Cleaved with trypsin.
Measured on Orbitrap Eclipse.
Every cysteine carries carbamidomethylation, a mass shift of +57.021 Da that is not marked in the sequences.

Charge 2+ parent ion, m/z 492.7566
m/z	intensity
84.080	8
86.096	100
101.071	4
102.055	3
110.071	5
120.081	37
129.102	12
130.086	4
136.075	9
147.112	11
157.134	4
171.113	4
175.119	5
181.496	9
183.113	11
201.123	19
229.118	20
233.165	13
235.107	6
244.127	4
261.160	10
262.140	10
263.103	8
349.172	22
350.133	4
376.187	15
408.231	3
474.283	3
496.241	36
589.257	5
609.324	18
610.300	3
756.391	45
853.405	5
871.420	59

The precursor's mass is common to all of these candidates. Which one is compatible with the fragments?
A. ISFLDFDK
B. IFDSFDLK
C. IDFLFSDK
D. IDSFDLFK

C, i.e. IDFLFSDK.

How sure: 99%
Interpreted peaks: Imm-L/I at 86.096; y7 at 871.420; y6 at 756.391; Imm-F at 120.081; y4 at 496.241; y3 at 349.172; b2 at 229.118; a2 at 201.123; y5 at 609.324; b3 at 376.187; internal FL-CO at 233.165; y1-H2O at 129.102; y1 at 147.112; y2 at 262.140; internal FL at 261.160; internal DF at 263.103; Imm-K-NH3 at 84.080; internal FS at 235.107; y7-H2O at 853.405; y1-NH3 at 130.086; internal FSD at 350.133; y2-H2O at 244.127; internal FLF at 408.231